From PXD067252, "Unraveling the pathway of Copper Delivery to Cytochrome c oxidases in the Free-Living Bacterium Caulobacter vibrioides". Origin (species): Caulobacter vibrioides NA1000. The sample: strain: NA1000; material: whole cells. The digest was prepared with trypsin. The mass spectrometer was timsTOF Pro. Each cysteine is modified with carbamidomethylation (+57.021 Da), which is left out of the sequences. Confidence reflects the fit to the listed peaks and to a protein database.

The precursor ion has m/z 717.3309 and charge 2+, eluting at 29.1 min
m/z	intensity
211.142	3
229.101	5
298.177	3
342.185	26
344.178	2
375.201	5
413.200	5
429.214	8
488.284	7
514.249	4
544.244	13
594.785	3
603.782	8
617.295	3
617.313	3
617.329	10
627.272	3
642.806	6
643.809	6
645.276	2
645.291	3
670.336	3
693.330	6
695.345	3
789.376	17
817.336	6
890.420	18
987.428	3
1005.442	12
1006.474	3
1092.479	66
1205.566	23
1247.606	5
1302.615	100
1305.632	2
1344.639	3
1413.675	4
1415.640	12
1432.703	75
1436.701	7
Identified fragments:
y3: 375.201
y4: 488.284
y5: 617.329
y7: 789.376
y8: 890.420
y9: 1005.442
y10: 1092.479
y11: 1205.566
y12: 1302.615
b2: 229.101
b3: 342.185
b4: 429.214
b5: 544.244
b6: 645.291
b8: 817.336
y9-18: 987.428
y12-18(2+): 642.806
a6: 617.295
PI internal: 211.142
PIS internal: 298.177
PISD internal: 413.200
PISDT internal: 514.249
Top candidate: MPISDTGDELEAR [secure]
Elemental formula: C58H96N16O24S; Calculated mass: 1432.6504 Da; Precursor mass error: -2.2 ppm; Intensity explained: 69%; Species: Caulobacter vibrioides; Precursor neutral mass: 1432.647 Da; Stretches of unproven order: G7-D8, E11-R13